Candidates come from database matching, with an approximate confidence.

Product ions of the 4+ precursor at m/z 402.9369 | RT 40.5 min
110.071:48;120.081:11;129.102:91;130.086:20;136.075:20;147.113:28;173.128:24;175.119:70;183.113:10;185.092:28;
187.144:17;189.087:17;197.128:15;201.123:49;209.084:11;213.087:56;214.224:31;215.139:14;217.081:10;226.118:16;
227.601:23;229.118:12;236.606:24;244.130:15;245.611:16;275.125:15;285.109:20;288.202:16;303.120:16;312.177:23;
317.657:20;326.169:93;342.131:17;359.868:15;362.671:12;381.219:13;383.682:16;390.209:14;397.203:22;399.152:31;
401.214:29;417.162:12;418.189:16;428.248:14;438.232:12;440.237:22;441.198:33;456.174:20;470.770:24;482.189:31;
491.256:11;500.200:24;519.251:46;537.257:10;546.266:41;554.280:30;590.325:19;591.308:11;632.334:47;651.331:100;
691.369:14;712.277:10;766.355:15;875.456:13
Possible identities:
1. [Formyl]-HHGGTPDIDPNQHR [80%]
Precursor neutral mass: 1607.718 Da
Annotated peaks: 110.071 is H immonium, 175.119 is y1, 209.084 is b4++, 275.125 is a2, 285.109 is b2-H2O, 303.120 is b2, 312.177 is y2, 317.657 is y5-NH3++, 326.169 is y5++, 342.131 is b3-H2O, 383.682 is y6++, 399.152 is b4-H2O, 417.162 is b4, 440.237 is y3, 441.198 is int. PDID, 500.200 is b5-H2O, 537.257 is y4-NH3, 546.266 is y9++, 554.280 is y4, 651.331 is y5, 712.277 is b7-H2O, 766.355 is y6

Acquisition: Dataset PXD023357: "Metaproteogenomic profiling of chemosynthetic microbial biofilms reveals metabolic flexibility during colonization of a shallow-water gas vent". The sample: organism: microbial mat metagenome (Epsilon- and Gammaproteobacteria); material: filamentous microbial biofilm; setting: shallow-water marine gas vent, about 3 m depth; extract: total protein, Laemmli buffer and urea, in-gel trypsin digest; method: label-free nanoLC-MS/MS, C18, Q Exactive HF, data-dependent acquisition. Protein digestion was performed with trypsin.